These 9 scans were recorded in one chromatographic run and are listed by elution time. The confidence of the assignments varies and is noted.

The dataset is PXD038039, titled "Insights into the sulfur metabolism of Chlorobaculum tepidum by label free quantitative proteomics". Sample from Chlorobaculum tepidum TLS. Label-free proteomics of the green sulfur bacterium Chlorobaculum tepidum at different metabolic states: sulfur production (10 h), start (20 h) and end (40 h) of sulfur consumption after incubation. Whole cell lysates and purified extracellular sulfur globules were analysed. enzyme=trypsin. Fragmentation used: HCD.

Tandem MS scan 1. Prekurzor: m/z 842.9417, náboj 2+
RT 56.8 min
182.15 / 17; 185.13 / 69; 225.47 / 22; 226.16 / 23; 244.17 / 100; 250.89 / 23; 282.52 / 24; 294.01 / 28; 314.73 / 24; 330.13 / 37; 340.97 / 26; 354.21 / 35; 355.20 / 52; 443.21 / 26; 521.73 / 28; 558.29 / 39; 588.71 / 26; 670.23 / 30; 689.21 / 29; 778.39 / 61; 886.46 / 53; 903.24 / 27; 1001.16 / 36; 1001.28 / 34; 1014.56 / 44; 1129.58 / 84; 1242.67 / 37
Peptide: LAEEIDKAEKADQPK
Certainty: 99%
Also possible: n/a
Organism: Chlorobaculum tepidum
Precursor neutral mass: 1683.869 Da
Peak identities: y2 244.17, y10 1129.58, b2 185.13, y8 886.46, y3-NH3 355.20, y9 1014.56, y5 558.29, y11 1242.67, int AEE 330.13, y3-H2O 354.21, b4 443.21, y2-H2O 226.16

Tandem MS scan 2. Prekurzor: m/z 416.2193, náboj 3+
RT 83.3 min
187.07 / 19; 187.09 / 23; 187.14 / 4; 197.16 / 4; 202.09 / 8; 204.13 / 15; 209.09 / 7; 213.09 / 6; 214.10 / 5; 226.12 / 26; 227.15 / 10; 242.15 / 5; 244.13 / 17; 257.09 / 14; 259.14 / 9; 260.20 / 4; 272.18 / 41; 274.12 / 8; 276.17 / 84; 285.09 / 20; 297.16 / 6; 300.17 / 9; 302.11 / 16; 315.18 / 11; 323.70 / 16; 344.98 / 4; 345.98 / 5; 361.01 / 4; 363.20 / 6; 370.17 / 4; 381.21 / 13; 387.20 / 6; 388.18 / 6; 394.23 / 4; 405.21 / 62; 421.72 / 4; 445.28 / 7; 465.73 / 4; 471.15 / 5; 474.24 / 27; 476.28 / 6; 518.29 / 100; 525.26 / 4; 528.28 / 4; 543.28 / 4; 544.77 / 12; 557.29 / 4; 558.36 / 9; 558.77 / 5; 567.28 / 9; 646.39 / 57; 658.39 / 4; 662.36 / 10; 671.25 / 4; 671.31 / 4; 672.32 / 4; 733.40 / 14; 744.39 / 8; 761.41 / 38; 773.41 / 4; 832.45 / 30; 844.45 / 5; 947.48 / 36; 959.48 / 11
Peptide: LWDADKLETR
Certainty: 99%
Also possible: n/a
Organism: Chlorobaculum tepidum
Precursor neutral mass: 1245.636 Da
Peak identities: y4 518.29, y2 276.17, y3 405.21, y5 646.39, a2 272.18, y6 761.41, y8 947.48, y7 832.45, y8^2 474.24, int DA 187.07, int DK 244.13, y5^2 323.70, int WD 302.11, y6^2 381.21, y5-NH3^2 315.18, y9^2 567.28, b2 300.17, y2-NH3 259.14, int WD-CO 274.12, y6-NH3 744.39, a3 387.20, y3-NH3 388.18, y9-NH3^2 558.77, y8-NH3^2 465.73, b7^2 421.72

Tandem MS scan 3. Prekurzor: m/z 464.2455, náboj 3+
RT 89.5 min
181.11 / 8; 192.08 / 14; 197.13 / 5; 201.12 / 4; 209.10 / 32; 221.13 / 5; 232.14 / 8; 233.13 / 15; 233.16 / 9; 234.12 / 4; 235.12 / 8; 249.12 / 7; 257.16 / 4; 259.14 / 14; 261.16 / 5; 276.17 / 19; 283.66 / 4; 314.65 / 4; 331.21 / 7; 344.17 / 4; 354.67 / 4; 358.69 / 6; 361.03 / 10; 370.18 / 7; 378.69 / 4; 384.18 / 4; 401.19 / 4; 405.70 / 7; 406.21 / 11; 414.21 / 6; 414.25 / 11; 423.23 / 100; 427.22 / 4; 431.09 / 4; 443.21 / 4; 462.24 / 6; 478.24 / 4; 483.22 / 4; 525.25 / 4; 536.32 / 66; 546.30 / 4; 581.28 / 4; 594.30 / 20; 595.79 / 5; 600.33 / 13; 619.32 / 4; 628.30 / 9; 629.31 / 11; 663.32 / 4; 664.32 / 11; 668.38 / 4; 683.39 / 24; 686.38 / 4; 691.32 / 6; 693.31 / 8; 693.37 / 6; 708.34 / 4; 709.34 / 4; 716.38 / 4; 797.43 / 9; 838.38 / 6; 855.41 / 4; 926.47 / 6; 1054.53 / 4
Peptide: AHKQENFLFTR
Certainty: 99%
Also possible: n/a
Organism: Chlorobaculum tepidum
Precursor neutral mass: 1389.715 Da
Peak identities: y3 423.23, y4 536.32, b2 209.10, y5 683.39, b5 594.30, y2 276.17, b4^2 233.13, y2-NH3 259.14, y3-NH3 406.21, int FL-CO 233.16, y6 797.43, a2 181.11, int FT 249.12, b6-NH3 691.32, y7 926.47, b7-NH3 838.38, int FT-CO 221.13, int FL 261.16, y8 1054.53, b7 855.41, b6 708.34, b6^2 354.67, int KQ 257.16

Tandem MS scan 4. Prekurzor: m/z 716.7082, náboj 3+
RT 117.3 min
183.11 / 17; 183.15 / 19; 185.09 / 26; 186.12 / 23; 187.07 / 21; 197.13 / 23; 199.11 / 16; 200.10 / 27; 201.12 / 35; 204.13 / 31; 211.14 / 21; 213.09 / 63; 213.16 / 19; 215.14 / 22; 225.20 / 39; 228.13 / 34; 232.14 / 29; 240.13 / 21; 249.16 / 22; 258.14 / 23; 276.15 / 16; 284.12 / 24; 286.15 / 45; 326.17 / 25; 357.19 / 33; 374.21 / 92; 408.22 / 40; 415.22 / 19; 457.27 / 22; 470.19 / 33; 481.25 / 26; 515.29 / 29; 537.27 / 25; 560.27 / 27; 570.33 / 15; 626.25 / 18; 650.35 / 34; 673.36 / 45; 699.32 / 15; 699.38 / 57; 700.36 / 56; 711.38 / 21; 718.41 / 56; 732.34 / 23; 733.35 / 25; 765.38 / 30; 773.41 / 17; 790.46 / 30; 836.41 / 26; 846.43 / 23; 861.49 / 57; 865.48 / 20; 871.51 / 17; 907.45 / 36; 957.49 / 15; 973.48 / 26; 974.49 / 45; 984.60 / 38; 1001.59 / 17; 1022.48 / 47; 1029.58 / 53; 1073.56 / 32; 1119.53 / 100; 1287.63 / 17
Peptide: TKNHPLVAPAPDAADLEGFGK
Certainty: 99%
Also possible: n/a
Organism: Chlorobaculum tepidum
Precursor neutral mass: 2147.103 Da
Peak identities: y11 1119.53, b8 861.49, b10 1029.58, y10 1022.48, y4 408.22, y9 907.45, y6 650.35, int PDAAD 470.19, y2 204.13, y7 765.38, b7 790.46, b10^2 515.29, y11^2 560.27, y8 836.41, b4 481.25, y5 537.27, int APD 284.12, y2-H2O 186.12, int APA 240.13, y13 1287.63, a10 1001.59

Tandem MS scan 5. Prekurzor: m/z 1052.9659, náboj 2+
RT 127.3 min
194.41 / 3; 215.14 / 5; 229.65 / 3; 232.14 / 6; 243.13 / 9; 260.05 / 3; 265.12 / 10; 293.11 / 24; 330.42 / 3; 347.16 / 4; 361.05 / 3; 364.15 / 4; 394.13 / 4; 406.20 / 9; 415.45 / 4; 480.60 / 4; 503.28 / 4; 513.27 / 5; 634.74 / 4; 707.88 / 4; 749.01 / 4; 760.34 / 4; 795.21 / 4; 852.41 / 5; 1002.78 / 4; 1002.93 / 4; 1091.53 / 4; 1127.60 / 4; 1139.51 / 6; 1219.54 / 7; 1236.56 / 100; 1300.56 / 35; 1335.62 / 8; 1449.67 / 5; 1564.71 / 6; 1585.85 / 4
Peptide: YELADNVPASEFM[+15.9949]NFEGR
Certainty: 60%
Also possible: n/a
Precursor neutral mass: 2103.917 Da
Peak identities: y11-CH4SO 1236.56, y11 1300.56, b2 293.11, a2 265.12, b3 406.20, y10-CH4SO 1139.51, y2 232.14, y14-CH4SO 1564.71, y7-CH4SO 852.41, y13-CH4SO 1449.67

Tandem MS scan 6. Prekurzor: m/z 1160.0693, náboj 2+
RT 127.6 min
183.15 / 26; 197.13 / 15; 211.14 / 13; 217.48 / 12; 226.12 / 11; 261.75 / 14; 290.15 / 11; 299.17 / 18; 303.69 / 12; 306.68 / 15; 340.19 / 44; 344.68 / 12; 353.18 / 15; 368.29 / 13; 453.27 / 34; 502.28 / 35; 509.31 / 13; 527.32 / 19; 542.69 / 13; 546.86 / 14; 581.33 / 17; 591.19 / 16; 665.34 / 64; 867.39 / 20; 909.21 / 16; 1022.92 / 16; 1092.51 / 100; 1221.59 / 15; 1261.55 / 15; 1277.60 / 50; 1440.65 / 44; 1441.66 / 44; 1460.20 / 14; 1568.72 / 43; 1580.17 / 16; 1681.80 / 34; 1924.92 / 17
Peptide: LGQPLELQYGQPQSDYPVMR
Certainty: 90%
Also possible: n/a
Organism: Chlorobaculum tepidum
Precursor neutral mass: 2318.124 Da
Peak identities: y9 1092.51, y5 665.34, y11 1277.60, int PLE 340.19, y12+i 1441.66, y12 1440.65, y13 1568.72, y4 502.28, int PLEL 453.27, y14 1681.80, int PL-CO 183.15, y7 867.39, b3 299.17, int PLELQ 581.33, int PV 197.13, b5 509.31, int PL 211.14, int QP 226.12

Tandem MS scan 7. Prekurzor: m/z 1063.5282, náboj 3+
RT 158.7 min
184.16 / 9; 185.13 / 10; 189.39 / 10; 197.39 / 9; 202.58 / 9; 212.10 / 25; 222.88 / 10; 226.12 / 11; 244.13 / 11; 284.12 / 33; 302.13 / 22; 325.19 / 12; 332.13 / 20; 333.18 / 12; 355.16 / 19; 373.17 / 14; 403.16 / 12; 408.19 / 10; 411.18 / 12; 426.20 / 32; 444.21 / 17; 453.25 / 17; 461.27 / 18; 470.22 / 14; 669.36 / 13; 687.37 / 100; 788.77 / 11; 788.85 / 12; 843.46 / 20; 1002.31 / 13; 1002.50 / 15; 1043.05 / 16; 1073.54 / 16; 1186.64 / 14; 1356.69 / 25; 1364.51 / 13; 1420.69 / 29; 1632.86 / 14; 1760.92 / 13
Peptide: ATEAAMEALESPNIQLVSM[+15.9949]ITEGVPEKDAK
Certainty: 90%
Also possible: n/a
Organism: Chlorobaculum tepidum
Precursor neutral mass: 3187.563 Da
Peak identities: y6 687.37, b3-H2O 284.12, b5-H2O 426.20, y13 1420.69, int PN 212.10, y13-CH4SO 1356.69, b3 302.13, int AME 332.13, y8 843.46, b4-H2O 355.16, y4 461.27, b5 444.21, int PNIQ 453.25, y10 1073.54, y19^2 1043.05, b4 373.17, int PEKD 470.22, y11 1186.64, y15 1632.86, y16 1760.92, y6-H2O 669.36, int PNI 325.19, int EAAM 403.16, y3 333.18, int KD 244.13, int AL 185.13

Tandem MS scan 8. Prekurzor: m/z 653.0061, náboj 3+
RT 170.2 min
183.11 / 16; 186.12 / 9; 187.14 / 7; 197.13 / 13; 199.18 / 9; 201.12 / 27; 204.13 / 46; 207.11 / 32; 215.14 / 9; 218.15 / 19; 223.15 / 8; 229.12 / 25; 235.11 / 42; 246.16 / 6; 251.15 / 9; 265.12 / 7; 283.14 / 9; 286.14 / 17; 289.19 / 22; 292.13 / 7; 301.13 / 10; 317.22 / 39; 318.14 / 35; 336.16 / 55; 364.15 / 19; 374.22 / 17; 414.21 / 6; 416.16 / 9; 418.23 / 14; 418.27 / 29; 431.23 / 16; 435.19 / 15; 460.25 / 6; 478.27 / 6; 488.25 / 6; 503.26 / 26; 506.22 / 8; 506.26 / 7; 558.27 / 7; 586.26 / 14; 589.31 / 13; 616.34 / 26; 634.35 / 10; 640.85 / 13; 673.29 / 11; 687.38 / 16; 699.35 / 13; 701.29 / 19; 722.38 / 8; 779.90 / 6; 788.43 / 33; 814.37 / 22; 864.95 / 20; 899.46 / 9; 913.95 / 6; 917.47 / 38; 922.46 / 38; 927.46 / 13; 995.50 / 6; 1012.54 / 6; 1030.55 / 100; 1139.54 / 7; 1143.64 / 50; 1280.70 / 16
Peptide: IDGLDYHILETALEQAR
Certainty: 99%
Also possible: n/a
Organism: Chlorobaculum tepidum
Precursor neutral mass: 1955.996 Da
Peak identities: y9 1030.55, y10 1143.64, y16^2 922.46, y8 917.47, y7 788.43, a2 201.12, y4 503.26, y5 616.34, b2 229.12, b7 814.37, y15^2 864.95, b3 286.14, y3 374.22, y6 687.38, y11 1280.70, y11^2 640.85, b8 927.46, int YH 301.13, int DYH 416.16, y8-H2O 899.46, int HI 251.15, int HI-CO 223.15, y12^2 722.38, y16-NH3^2 913.95, y2 246.16, y13^2 779.90, y9-H2O 1012.54, int YHI 414.21

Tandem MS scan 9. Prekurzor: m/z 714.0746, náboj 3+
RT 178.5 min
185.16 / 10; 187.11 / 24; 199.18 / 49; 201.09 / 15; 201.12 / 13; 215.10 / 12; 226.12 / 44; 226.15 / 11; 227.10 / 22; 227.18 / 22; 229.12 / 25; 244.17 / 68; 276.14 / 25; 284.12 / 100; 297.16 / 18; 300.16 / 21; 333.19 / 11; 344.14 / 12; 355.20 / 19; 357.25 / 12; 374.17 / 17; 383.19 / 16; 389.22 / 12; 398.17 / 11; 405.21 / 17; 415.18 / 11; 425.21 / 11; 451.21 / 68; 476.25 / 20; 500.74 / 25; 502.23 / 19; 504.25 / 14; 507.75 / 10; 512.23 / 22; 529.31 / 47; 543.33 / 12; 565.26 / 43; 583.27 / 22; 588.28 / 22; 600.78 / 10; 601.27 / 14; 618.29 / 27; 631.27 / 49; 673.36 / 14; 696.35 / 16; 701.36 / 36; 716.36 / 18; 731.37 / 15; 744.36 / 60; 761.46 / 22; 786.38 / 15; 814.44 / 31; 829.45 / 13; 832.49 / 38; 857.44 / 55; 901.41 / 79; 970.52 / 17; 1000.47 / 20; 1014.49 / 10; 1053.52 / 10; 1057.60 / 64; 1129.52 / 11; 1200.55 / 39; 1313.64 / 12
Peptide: IIPEFQELLPQAGAYIIPK
Certainty: 90%
Also possible: n/a
Organism: Chlorobaculum tepidum
Precursor neutral mass: 2139.202 Da
Peak identities: y2 244.17, y10 1057.60, int PEFQEL 744.36, b7 857.44, a2 199.18, int PEFQE 631.27, y10^2 529.31, y8 832.49, int PQAGAY 588.28, y7 761.46, b2 227.18, int PEFQ 502.23, int PQA 297.16, int GAYI 405.21, int PEF 374.17, b8 970.52, a7 829.45, y3 357.25, y2-H2O 226.15, int PQAGA 425.21